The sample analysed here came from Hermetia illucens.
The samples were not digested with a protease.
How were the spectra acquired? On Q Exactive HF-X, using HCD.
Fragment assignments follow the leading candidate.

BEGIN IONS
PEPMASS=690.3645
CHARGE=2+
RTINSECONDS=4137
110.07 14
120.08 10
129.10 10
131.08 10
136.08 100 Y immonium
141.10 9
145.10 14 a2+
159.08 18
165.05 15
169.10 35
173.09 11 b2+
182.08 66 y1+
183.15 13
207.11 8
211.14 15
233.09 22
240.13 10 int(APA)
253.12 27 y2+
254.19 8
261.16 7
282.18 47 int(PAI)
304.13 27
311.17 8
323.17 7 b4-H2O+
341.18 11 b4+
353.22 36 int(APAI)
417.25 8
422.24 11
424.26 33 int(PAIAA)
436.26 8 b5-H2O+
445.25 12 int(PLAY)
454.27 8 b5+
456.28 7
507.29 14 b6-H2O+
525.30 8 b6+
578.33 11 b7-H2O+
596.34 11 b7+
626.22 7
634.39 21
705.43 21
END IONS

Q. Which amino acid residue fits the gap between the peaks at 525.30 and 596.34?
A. The gap comes to 71.04. The residue that fits is alanine (A), residue mass 71.04.

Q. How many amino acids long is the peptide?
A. 14 residues in total.

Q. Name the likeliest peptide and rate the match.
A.
- TAPAIAAPLAYSAY (0.99)